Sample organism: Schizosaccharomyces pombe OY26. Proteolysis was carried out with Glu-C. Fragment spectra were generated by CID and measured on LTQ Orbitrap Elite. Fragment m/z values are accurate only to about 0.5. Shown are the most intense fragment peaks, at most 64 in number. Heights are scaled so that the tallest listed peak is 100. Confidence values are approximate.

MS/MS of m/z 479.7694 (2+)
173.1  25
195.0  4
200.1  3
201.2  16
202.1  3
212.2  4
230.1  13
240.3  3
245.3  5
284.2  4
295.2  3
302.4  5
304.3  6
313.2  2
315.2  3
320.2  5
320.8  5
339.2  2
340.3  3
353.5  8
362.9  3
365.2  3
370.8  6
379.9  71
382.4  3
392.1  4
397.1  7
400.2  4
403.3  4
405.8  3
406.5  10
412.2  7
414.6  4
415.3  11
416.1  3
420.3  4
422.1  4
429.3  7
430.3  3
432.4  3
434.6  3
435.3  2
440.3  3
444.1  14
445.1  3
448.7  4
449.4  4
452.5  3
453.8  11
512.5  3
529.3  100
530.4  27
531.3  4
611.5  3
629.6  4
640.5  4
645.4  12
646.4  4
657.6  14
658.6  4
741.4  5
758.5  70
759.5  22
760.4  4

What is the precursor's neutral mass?
First m/z − 1.00728, then × 2: 957.524 Da.

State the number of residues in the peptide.
A total of 8 residues.

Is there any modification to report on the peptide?
No modifications to list.

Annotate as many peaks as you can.
304.3: y(2)
432.4: y(3)
529.3: y(4)
657.6: y(5)
758.5: y(6)
379.9: y(6)^2
201.2: b(2)
302.4: b(3)
406.5: b(7)^2
415.3: y(3)-NH3
640.5: y(5)-NH3
284.2: b(3)-H2O
173.1: a(2)
530.4: y(4) iso1
658.6: y(5) iso1
759.5: y(6) iso1

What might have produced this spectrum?
* TVTQPKRE (near certain, 99%)

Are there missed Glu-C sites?
No missed sites.

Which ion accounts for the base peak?
mz=529.3; ion=y(4); description=the last 4 residues (PKRE), charge 1+

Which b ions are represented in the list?
b2, b3 and b7.

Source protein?
Coronin-like protein crn1 (crn1, O13923), residues 480 to 487.